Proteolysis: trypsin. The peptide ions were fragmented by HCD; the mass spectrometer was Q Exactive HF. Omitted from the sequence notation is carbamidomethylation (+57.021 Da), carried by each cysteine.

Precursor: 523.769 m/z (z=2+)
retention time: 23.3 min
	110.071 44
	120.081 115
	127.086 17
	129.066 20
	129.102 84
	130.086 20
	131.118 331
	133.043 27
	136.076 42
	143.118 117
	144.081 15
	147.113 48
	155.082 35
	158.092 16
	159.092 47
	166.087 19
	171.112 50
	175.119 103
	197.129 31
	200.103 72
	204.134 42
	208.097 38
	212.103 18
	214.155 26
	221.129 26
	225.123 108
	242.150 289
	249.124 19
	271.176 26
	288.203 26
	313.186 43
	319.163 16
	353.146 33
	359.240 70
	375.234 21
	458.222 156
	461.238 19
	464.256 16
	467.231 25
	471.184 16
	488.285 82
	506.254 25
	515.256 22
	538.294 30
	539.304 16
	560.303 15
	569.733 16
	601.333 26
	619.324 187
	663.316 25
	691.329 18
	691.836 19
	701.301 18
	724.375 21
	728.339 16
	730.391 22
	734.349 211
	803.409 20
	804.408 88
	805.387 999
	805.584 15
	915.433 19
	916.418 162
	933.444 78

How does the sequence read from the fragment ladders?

A neutral mass of 1045.523 Da follows from the precursor at m/z 523.769 with charge 2+.

From a start of water plus a proton (19.018), the y ions read from the C-terminal end:
y1 175.119: +156.101 = R
y2 288.203: +113.084 = L/I
y3 359.240: +71.037 = A
y4 488.285: +129.045 = E
y5 619.324: +131.039 = M
y6 734.349: +115.025 = D
y7 805.387: +71.038 = A
y8 933.444: +128.057 = Q
Subtract the last y ion from the whole peptide (MH+): 113.09 = L/I

We read the b series from the N-terminus, starting from a proton (1.007):
b2 242.150: +241.143 = maybe L/I + Q; order not shown
b3 313.186: +71.036 = A

Match: LQADMEALR, calculated mass 1045.523 Da. These steps cannot tell L from I.

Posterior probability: 99%
Explained peaks:
805.387: y7
242.150: b2
734.349: y6
619.324: y5
916.418: y8-17
458.222: y8-18^2
225.123: b2-17
175.119: y1
488.285: y4
933.444: y8
200.103: internal QA
359.240: y3
313.186: b3
214.155: a2
271.176: y2-17
288.203: y2
467.231: y8^2
515.256: p-17^2
915.433: y8-18
158.092: y1-17